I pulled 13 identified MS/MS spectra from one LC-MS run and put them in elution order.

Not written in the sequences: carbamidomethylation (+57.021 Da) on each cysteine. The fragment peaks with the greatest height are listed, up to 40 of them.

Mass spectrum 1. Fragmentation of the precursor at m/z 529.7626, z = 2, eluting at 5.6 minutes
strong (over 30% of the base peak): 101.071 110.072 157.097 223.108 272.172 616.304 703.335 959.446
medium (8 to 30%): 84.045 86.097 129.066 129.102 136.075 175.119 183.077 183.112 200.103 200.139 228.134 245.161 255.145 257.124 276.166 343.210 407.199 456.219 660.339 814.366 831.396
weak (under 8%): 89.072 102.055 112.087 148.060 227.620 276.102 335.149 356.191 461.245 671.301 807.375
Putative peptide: VGAQSSGEAPR
Confidence in the match: 99%
Modified residues: none
Molecular formula: C42H71N15O17
Assignments:
imm. E-18	84.045
imm. Q	101.071
imm. E	102.055
imm. R-17	112.087
int. GA	129.066
a2	129.102
b2	157.097
y1	175.119
int. AQ	200.103
a3	200.139
b3	228.134
y2-17	255.145
int. GAQ	257.124
y2	272.172
y3	343.210
b4	356.191
y8-18^2	407.199
y6	616.304
y7	703.335
y8-17	814.366
y8	831.396
y10	959.446

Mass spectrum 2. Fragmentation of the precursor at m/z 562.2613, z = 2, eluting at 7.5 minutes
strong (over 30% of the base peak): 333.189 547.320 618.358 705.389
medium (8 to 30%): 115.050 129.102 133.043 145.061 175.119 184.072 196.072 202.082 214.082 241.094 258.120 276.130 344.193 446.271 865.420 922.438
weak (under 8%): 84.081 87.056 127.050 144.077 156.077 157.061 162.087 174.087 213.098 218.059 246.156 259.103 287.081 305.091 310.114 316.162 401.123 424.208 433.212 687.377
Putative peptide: GGSGCSATISAR
Confidence in the match: 99%
Modified residues: only the fixed ones
Molecular formula: C42H74N16O18S
Assignments:
a2	87.056
b2	115.050
int. GS-18	127.050
imm. C(cam)	133.043
int. GS	145.061
a3	174.087
y1	175.119
b3-18	184.072
b3	202.082
int. GC	218.059
b4-18	241.094
y2	246.156
b4	259.103
int. SGC-18	287.081
int. SGC	305.091
y3-17	316.162
y3	333.189
y7-18^2	344.193
b5-18	401.123
y8-18^2	424.208
y8^2	433.212
y4	446.271
y5	547.320
y6	618.358
y7-18	687.377
y7	705.389
y8	865.420
y9	922.438

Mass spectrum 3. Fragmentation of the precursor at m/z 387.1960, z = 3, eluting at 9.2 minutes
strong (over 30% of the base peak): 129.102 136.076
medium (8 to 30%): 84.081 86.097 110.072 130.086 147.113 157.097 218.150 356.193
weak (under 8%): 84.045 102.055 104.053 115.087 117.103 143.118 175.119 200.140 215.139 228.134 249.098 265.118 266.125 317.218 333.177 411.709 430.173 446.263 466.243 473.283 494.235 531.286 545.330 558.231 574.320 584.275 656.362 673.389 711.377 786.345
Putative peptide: GVYEHQIDAK
Confidence in the match: 99%
Modified residues: none
Molecular formula: C51H78N14O17
Assignments:
imm. E-18	84.045
imm. K-17	84.081
imm. L/I	86.097
imm. E	102.055
imm. H	110.072
a2	129.102
y1-17	130.086
imm. Y	136.076
y1	147.113
b2	157.097
y2-18	200.140
y2	218.150
int. HQ	266.125
y3	333.177
y6^2	356.193
y7-18^2	411.709
int. YEH	430.173
y4	446.263
int. HQID	494.235
int. YEHQ	558.231
y5	574.320
y6	711.377

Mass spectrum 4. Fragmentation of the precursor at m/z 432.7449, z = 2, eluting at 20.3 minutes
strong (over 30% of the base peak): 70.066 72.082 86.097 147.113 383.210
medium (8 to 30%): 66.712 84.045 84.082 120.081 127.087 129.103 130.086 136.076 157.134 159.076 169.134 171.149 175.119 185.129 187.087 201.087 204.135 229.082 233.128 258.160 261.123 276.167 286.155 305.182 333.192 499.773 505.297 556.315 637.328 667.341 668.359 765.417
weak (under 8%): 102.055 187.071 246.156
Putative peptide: VPYSLTGK
Confidence in the match: 99%
Modified residues: none
Molecular formula: C40H65N9O12
Assignments:
imm. P	70.066
imm. V	72.082
imm. K-17	84.082
imm. L/I	86.097
y1-18	129.103
y1-17	130.086
imm. Y	136.076
y1	147.113
int. TG	159.076
a2	169.134
y2	204.135
int. PY-28	233.128
int. PY	261.123
y3	305.182
y7^2	383.210
y5	505.297
y6	668.359
y7	765.417

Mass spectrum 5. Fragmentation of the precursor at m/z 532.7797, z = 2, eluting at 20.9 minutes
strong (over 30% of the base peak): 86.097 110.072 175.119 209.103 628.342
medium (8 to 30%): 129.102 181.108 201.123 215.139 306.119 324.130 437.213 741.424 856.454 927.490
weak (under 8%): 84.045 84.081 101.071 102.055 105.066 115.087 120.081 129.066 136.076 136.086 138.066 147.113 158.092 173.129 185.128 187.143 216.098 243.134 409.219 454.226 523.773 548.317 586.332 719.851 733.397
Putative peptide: HADLPGLADR
Confidence in the match: 99%
Modified residues: none
Molecular formula: C45H73N15O15
Assignments:
imm. L/I	86.097
imm. H	110.072
y1-17	158.092
y1	175.119
a2	181.108
int. LA	185.128
b2	209.103
b3-18	306.119
b3	324.130
a4	409.219
b4	437.213
int. PGLAD	454.226
precursor-18^2	523.773
y6	628.342
y7	741.424
y8	856.454
y9	927.490

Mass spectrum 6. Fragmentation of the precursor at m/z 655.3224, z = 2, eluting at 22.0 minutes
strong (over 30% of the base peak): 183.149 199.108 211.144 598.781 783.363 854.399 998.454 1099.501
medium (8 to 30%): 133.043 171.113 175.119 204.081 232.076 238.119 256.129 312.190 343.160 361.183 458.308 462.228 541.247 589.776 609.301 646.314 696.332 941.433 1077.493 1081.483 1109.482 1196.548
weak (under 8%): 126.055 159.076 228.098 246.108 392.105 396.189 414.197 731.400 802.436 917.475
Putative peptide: LPTGSASSFTGER
Confidence in the match: 99%
Modified residues: none
Molecular formula: C55H88N16O21
Assignments:
int. TG	159.076
int. PT-28	171.113
y1	175.119
a2	183.149
int. PT	199.108
b2	211.144
int. TGS-18	228.098
int. PTG-18	238.119
int. TGS	246.108
int. PTG	256.129
b3	312.190
int. PTGS	343.160
y3	361.183
int. PTGSA	414.197
y4	462.228
y11-18^2	541.247
y12-18^2	589.776
y12^2	598.781
y5	609.301
precursor-18^2	646.314
y6	696.332
y7	783.363
y8	854.399
y9	941.433
y10	998.454
y11-18	1081.483
y11	1099.501
y12	1196.548
Likely also present: CACDASADGLIR (2+, m/z 654.79): b2 232.076, b3 392.105, y4 458.308, y7 731.400, y8 802.436, y10 1077.493

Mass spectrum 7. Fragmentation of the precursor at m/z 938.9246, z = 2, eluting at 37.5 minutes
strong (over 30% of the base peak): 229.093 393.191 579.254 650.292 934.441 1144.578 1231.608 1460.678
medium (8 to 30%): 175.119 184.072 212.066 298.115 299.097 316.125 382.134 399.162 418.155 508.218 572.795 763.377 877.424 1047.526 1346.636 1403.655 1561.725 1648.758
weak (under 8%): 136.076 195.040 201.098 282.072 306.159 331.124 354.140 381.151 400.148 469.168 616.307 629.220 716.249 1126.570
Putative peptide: NNSTGGDSPLGNIAADSMR
Confidence in the match: 99%
Modified residues: none
Molecular formula: C73H121N25O31S
Assignments:
y1	175.119
a2	201.098
b2-17	212.066
b2	229.093
b3-18	298.115
b3-17	299.097
y2	306.159
b3	316.125
int. TGGD	331.124
y3	393.191
b4-18	399.162
b4-17	400.148
y4	508.218
y11^2	572.795
y5	579.254
y12^2	616.307
b7-17	629.220
y6	650.292
b8-17	716.249
y7	763.377
y8	877.424
y9	934.441
y10	1047.526
y11-18	1126.570
y11	1144.578
y12	1231.608
y13	1346.636
y14	1403.655
y15	1460.678
y16	1561.725
y17	1648.758

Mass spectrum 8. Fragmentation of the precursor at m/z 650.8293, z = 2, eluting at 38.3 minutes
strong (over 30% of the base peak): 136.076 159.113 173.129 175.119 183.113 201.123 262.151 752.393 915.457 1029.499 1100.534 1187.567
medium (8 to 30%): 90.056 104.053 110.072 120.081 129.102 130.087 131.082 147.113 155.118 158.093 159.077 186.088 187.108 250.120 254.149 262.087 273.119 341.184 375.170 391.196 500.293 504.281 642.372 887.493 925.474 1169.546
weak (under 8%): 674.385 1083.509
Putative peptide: LSANYTFLESR
Confidence in the match: 99%
Modified residues: none
Molecular formula: C58H89N15O19
Assignments:
imm. F	120.081
int. SA-28	131.082
imm. Y	136.076
y1-17	158.093
int. SA	159.077
a2	173.129
y1	175.119
b2-18	183.113
int. AN	186.088
b2	201.123
b3-18	254.149
y2	262.151
int. SAN	273.119
y3	391.196
y4	504.281
y6	752.393
y7	915.457
y8	1029.499
y9-17	1083.509
y9	1100.534
y10	1187.567

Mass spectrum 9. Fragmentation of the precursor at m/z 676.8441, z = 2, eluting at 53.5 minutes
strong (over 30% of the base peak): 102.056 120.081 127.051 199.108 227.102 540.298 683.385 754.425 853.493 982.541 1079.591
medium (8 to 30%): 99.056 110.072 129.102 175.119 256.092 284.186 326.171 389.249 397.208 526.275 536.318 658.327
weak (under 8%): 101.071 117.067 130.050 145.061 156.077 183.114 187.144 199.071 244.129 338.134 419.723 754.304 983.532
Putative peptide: GSEPEVAFFTLR
Confidence in the match: 99%
Modified residues: none
Molecular formula: C62H93N15O19
Assignments:
imm. E	102.056
a2	117.067
imm. F	120.081
b2-18	127.051
b2	145.061
y1	175.119
int. EP-28	199.108
int. EP	227.102
b3-18	256.092
int. PEV	326.171
y3	389.249
int. PEVA	397.208
y4	536.318
y9^2	540.298
y5	683.385
y6	754.425
y7	853.493
y8	982.541
y9	1079.591

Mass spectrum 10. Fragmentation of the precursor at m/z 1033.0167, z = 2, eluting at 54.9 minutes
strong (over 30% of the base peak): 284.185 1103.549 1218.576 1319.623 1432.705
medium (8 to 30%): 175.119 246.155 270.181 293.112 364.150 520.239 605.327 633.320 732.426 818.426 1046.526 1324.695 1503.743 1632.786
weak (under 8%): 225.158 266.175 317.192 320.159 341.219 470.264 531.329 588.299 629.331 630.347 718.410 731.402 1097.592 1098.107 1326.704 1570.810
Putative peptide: LGVYEALTDGPMSAETLAAR
Confidence in the match: 99%
Modified residues: none
Molecular formula: C89H145N23O31S
Assignments:
y1	175.119
y2	246.155
b3	270.181
int. YE	293.112
y3	317.192
int. GVY	320.159
int. YEA	364.150
y5	531.329
a6	605.327
b6	633.320
y7	731.402
y10	1046.526
y11	1103.549
y12	1218.576
y13	1319.623
y14	1432.705
y15	1503.743
y16	1632.786

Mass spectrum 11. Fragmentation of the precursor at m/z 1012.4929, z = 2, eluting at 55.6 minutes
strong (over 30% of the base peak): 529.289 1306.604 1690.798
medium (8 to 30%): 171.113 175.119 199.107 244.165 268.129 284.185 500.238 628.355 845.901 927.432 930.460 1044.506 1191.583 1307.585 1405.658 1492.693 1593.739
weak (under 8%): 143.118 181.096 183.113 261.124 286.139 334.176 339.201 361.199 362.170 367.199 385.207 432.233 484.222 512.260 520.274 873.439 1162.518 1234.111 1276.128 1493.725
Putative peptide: GIYPTSVDFNGNMVPAWR
Confidence in the match: 99%
Modified residues: none
Molecular formula: C92H134N24O26S
Assignments:
a2	143.118
b2	171.113
y1	175.119
int. PT-18	181.096
int. PT	199.107
int. YP	261.124
int. PTS-18	268.129
int. PTS	286.139
b3	334.176
y2	361.199
int. YPT	362.170
int. PTSV	385.207
y3	432.233
y4-17	512.260
y4	529.289
y5	628.355
y15^2	845.901
y7	873.439
y16^2	927.432
y8	930.460
y9	1044.506
y10	1191.583
y11	1306.604
y12	1405.658
y13	1492.693
y14	1593.739
y15	1690.798

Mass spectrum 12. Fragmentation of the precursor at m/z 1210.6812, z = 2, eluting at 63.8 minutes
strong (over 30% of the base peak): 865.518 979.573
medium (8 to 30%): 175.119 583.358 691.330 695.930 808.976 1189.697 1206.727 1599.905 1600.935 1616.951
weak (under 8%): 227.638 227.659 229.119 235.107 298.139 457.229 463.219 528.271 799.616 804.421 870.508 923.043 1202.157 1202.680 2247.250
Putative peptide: YALDLDIPEALPTVVARPPTLR
Confidence in the match: 90%
Modified residues: none
Molecular formula: C111H182N28O32
Assignments:
y1	175.119
int. LD	229.119
b2	235.107
int. PEA	298.139
int. LDLD	457.229
b4	463.219
y5	583.358
b6	691.330
y13^2	695.930
b7	804.421
y15^2	808.976
y16^2	865.518
y17^2	923.043
y18^2	979.573
y11-17	1189.697
precursor-17^2	1202.157
y11	1206.727
y15-17	1599.905
y15	1616.951

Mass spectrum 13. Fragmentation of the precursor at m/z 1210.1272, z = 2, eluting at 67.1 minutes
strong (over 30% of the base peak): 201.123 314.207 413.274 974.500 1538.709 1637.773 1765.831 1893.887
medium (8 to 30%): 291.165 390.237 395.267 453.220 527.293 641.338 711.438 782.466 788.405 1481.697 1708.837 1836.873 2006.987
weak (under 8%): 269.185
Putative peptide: SIIVLGAGAVGCEFASVFNHVGSK
Confidence in the match: 99%
Modified residues: only the fixed ones
Molecular formula: C108H171N29O32S
Assignments:
b2	201.123
y3	291.165
b3	314.207
y4	390.237
b4-18	395.267
b4	413.274
y5	527.293
y6	641.338
b8	711.438
b9	782.466
y7	788.405
y9	974.500
y13	1481.697
y14	1538.709
y15	1637.773
y16	1708.837
y17	1765.831
y18	1836.873
y19	1893.887
y20	2006.987

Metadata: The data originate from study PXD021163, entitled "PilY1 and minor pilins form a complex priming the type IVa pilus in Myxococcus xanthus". Species sampled: Myxococcus xanthus DK 1622. Experimental condition: strain: DK1622 derivative. Enzyme used for proteolysis: trypsin. Data were collected on Q Exactive.